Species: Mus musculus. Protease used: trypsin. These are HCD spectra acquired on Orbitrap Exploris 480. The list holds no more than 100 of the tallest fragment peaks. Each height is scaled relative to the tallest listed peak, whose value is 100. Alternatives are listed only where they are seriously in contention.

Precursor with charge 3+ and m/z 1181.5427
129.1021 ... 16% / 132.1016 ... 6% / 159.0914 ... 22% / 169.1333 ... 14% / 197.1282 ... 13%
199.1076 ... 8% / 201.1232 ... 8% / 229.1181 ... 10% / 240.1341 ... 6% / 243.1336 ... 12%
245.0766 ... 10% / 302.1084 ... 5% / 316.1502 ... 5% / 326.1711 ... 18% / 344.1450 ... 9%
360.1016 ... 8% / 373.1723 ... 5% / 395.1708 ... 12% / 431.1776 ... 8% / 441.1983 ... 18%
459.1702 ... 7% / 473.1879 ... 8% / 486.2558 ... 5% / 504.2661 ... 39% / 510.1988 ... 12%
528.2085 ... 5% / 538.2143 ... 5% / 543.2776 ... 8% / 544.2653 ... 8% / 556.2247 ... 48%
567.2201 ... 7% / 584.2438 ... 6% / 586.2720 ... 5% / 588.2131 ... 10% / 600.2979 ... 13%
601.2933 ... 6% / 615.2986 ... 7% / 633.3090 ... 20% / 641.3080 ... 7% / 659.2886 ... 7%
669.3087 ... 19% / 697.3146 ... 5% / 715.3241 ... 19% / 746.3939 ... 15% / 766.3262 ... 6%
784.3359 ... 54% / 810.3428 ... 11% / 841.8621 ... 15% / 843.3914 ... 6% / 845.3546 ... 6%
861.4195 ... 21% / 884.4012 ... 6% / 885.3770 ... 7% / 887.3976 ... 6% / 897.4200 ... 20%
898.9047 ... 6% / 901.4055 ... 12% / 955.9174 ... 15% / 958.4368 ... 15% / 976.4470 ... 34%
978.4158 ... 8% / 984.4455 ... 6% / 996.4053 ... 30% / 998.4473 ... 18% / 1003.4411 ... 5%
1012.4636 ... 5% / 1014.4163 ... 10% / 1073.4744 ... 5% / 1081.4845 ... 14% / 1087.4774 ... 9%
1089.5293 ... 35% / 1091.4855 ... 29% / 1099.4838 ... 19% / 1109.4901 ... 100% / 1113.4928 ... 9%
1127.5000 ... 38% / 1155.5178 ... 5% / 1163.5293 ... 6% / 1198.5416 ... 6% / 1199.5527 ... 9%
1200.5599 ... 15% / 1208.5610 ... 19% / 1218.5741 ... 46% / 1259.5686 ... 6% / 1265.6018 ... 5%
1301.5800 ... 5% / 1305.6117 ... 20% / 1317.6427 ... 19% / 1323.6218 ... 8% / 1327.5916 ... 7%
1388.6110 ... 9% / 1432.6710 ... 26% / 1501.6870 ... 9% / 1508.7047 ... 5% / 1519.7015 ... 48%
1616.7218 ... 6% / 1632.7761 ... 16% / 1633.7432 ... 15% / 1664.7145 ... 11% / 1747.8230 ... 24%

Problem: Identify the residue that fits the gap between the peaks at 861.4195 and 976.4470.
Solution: For a gap of 115.0275, the match is aspartate (D), with residue mass 115.0269.

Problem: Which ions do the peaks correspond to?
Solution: 132.10 is y1, 504.27 is y4, 633.31 is y5, 746.39 is y6, 861.42 is y7, 976.45 is y8, 1089.53 is y9, 1218.57 is y10, 1317.64 is y11, 1432.67 is y12, 1519.70 is y13, 1632.78 is y14, 1747.82 is y15, 1208.56 is y21++, 528.21 is b4, 885.38 is b8, 1014.42 is b9, 1127.50 is b10, 1323.62 is b12, 841.86 is b15++, 955.92 is b17++, 1012.46 is b18++, 1113.49 is b20++, 243.13 is y2-H2O, 486.26 is y4-H2O, 615.30 is y5-H2O, 958.44 is y8-H2O, 1200.56 is y10-H2O, 1501.69 is y13-H2O, 1199.55 is y21-H2O++, 395.17 is b3-H2O, 510.20 is b4-H2O, 567.22 is b5-H2O, 810.34 is b7-H2O, 996.41 is b9-H2O, 1109.49 is b10-H2O, 1305.61 is b12-H2O, 1664.71 is b15-H2O, 199.11 is a2, 169.13 is int(PV-CO), 197.13 is int(PV), 201.12 is int(LS), 229.12 is int(VE), 245.08 is int(ED), 316.15 is int(DLS), 326.17 is int(PVE), 344.15 is int(VED), 360.10 is int(EDD), 373.17 is int(EKD), 431.18 is int(DLSD), 441.20 is int(PVED), 459.17 is int(VEDD), 473.19 is int(EDDI), 556.22 is int(PVEDD), 669.31 is int(PVEDDI), 159.09 is imm(W)

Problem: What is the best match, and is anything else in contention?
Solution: EPWDGKDGELPVEDDIDLSDVELDDLEKDEL 99%

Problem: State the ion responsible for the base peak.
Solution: mz=1109.4901; ion=b10-H2O; description=the first 10 residues (EPWDGKDGEL), charge 1+ after loss of water

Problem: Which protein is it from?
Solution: Protein disulfide-isomerase A6 (Pdia6, Q922R8), residues 410 to 440.

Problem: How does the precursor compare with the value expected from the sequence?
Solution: The theoretical m/z is 1181.5405, which gives an error of +1.9 ppm.

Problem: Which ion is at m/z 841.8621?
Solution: m/z 841.8621 represents b15++, namely the first 15 residues (EPWDGKDGELPVEDD), charge 2+.